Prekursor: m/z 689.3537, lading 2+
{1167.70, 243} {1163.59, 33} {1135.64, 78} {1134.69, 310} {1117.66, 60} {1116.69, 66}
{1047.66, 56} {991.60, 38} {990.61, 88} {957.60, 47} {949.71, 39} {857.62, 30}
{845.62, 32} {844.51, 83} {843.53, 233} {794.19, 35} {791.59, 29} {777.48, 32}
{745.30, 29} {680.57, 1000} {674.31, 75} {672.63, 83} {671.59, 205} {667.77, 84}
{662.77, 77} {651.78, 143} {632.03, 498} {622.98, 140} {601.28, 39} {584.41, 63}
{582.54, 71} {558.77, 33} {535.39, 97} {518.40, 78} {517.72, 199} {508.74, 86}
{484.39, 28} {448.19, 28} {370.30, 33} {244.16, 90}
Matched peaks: 680.57 is p-H2O^2, 632.03 is y11^2, 1134.69 is b10, 843.53 is b7, 517.72 is y9^2, 622.98 is y11-H2O^2, 535.39 is y5, 244.16 is y2, 990.61 is b8, 844.51 is b7 13C, 518.40 is y5-NH3, 1135.64 is b10 13C, 582.54 is y10^2, 1116.69 is b10-H2O, 584.41 is b5-NH3, 1047.66 is b9, 601.28 is b5, 991.60 is b8 13C, 370.30 is y4-H2O, 1163.59 is y10, 777.48 is y7
First choice: DVETRLEFGSPK
P(correct): 0.99
Alternatives: none found
PTMs: none
Calculated monoisotopic mass: 1376.6936 Da
Precursor error: -0.5 ppm
Source protein: Putative universal stress protein SAV1710 (SAV1710, Q99TF3)
Location: 82-93
Taxon: Staphylococcus aureus
Precursor neutral mass: 1376.693 Da

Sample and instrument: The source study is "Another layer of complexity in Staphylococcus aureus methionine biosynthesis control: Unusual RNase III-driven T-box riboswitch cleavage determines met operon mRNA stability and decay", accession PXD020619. Derived from Staphylococcus aureus subsp. aureus str. Newman. The sample: strain: Newman; material: cells; medium: chemically defined medium without methionine; treatment: methionine addition after methionine deprivation; dose: 10 mM methionine. The enzyme used for digestion was trypsin. Fragment m/z values are accurate only to about 0.5.